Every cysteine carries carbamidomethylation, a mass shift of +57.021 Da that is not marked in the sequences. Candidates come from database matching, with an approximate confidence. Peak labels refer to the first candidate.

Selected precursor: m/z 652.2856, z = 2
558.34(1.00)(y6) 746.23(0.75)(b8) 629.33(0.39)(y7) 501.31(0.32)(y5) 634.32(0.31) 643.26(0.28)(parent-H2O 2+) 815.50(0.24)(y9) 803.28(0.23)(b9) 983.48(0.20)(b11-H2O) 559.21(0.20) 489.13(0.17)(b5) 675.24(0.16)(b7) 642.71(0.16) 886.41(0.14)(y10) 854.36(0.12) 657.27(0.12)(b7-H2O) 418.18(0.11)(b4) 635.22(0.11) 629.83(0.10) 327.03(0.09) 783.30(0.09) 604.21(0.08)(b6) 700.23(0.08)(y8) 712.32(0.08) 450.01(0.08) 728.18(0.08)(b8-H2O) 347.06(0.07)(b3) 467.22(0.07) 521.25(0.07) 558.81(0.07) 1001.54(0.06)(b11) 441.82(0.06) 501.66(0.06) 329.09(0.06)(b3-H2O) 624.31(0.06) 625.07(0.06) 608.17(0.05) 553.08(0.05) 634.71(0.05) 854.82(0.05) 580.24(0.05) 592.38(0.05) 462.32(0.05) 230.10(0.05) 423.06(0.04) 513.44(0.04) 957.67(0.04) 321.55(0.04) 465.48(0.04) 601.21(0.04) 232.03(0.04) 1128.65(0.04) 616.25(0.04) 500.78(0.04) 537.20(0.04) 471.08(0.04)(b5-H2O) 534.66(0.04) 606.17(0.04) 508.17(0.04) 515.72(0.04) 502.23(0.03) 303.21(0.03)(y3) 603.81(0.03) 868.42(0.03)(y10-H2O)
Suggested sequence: DACAADAAGPTGAR
Estimated confidence: 99%
Elemental formula: C50H82N18O21S
Calculated monoisotopic mass: 1302.5623 Da
Error: -4.3 ppm
Cleavages seen: 8 of 13
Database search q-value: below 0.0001
From protein: Uncharacterized protein (AB1Y20_010063, A0AB34K7U1)
Position in protein: 68-81
Protein's organism: Prymnesium parvum

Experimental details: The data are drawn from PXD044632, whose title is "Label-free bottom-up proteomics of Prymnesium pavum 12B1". Species: Prymnesium parvum. Sample conditions: strain: 12B1; material: lyophilized cell pellet; extract: tryptic peptides (urea/SDS lysate). Digestion was done with trypsin. Run on Orbitrap Fusion, fragmented with CID. Fragments were measured at unit resolution, so match them within 0.5 m/z.